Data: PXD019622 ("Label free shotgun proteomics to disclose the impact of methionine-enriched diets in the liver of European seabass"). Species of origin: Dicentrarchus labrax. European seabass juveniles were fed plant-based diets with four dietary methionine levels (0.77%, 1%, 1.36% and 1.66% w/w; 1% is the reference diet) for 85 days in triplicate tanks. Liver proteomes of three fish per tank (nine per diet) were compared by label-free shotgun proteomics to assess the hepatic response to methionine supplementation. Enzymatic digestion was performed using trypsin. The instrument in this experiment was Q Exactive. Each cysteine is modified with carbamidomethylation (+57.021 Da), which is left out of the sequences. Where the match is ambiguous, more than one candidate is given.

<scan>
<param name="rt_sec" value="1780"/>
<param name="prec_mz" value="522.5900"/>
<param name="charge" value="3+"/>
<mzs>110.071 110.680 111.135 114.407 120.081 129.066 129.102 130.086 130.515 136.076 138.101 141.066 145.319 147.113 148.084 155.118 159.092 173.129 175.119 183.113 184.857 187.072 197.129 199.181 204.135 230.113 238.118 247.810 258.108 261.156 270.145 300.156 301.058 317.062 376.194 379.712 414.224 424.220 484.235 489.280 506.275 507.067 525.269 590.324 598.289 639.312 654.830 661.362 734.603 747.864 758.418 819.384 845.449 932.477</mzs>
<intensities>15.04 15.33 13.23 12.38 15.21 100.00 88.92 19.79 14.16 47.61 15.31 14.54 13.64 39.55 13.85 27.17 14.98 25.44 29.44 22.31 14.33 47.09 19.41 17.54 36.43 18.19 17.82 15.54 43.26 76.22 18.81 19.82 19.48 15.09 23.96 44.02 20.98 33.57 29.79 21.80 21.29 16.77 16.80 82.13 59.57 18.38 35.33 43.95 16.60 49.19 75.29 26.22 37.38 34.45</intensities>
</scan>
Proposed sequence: AGELIDRGDNTYGGK, confident
Molecular formula: C65H104N20O25 | Bonds covered: 11 of 14 | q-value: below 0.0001 | Protein match: Sterol carrier protein 2 (scp2a, A0A8P4K8Q8) | Order not shown by the fragments: I5-D6, R7-D9
Peak annotations: 129.07 b2; 129.10 y1-18; 130.09 y1-17; 136.08 Imm-Y; 147.11 y1; 204.14 y2; 230.11 a3; 258.11 b3; 261.16 y3; 300.16 int(GEL); 424.22 y4; 484.24 y9^2+; 525.27 y5; 598.29 y11^2+; 639.31 y6; 654.83 y12^2+; 747.86 y14^2+